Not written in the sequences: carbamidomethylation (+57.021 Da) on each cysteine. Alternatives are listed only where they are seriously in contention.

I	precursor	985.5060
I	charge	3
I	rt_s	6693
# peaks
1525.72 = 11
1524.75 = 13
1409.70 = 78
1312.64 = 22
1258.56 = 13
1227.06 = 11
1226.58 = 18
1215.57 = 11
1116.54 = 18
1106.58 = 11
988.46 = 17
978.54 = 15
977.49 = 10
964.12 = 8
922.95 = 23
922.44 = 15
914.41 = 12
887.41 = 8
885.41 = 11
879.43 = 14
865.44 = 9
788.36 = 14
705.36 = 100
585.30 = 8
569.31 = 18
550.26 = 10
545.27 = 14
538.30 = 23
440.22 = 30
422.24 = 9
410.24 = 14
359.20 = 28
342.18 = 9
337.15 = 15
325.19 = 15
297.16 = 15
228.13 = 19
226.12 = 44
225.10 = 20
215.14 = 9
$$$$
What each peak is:
* 359.20 = y3
* 545.27 = y5
* 788.36 = y7
* 887.41 = y8
* 988.46 = y9
* 1116.54 = y10
* 1215.57 = y11
* 1312.64 = y12
* 1409.70 = y13
* 705.36 = y13^2+
* 1524.75 = y14
* 228.13 = b2
* 569.31 = b5
* 865.44 = b8
* 978.54 = b9
* 1106.58 = b10
* 342.18 = y3-NH3
* 550.26 = y10-NH3^2+
* 226.12 = int(QP)
* 297.16 = int(PQA)
* 325.19 = int(PQV)
* 410.24 = int(PQAI)
* 422.24 = int(PPVQ)
* 440.22 = int(PQVD)
* 538.30 = int(PQAIQ)
Possible sequences: {"LNVNQPQAIQPQVDPPVQTVNEGEPSR": "very strong, 99%"}
Modifications: none
Formula: C126H204N38O44
Error: +2.3 ppm
Explained intensity: 74%
Bonds covered: 15 of 26

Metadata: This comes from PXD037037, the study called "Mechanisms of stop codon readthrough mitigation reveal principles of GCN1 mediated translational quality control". The study covers Caenorhabditis elegans and Homo sapiens. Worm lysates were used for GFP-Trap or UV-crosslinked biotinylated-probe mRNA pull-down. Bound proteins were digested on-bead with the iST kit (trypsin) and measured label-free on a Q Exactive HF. Protease: trypsin. The measurements used Q Exactive HF as the mass spectrometer and HCD for fragmentation.